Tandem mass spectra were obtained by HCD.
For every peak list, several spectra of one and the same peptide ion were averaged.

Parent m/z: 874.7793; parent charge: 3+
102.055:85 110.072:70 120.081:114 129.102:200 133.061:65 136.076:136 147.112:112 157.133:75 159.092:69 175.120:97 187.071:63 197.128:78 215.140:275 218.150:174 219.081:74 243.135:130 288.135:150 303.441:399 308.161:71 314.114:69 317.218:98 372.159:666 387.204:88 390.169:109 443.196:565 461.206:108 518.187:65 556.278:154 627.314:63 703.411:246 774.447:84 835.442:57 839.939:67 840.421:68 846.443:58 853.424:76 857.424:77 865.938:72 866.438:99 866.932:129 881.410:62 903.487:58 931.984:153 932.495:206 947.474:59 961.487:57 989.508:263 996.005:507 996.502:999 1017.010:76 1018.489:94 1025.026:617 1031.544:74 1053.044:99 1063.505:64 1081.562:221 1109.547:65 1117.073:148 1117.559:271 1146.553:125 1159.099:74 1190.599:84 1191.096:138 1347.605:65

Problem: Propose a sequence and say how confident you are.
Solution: EIM[+15.9949]ALADLANRYVDEQAPW[+3.9949]VVAK
Chance of being right: 99%

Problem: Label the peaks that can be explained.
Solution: y1 (147.112), y2 (218.150), y3 (317.218), y6 (703.411), y7 (774.447), y9 (1031.544), y14++ (839.939), y16++ (931.984), y17++ (989.508), y18++ (1025.026), y19++ (1081.562), y20++ (1117.073), y21++ (1190.599), b2 (243.135), b3 (390.169), b4 (461.206), y1-H2O (129.102), y15-H2O++ (866.438), y15-NH3++ (866.932), b3-H2O (372.159), b4-H2O (443.196), b5-H2O (556.278), b6-H2O (627.314), a1 (102.055), a2 (215.140), internal AD (187.071), internal M[+15.9949]A (219.081), internal PW[+3.9949] (288.135), internal PW[+3.9949]V (387.204), Imm-Y (136.076), Imm-W (159.092), y16++ isotope (932.495), y20++ isotope (1117.559), y21++ isotope (1191.096)

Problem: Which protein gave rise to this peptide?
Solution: Methionine--tRNA ligase (metG, P00959), residues 444 to 466.

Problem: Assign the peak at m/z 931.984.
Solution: That's y16++ at m/z 931.984, in other words the last 16 residues (LANRYVDEQAPWVVAK), charge 2+.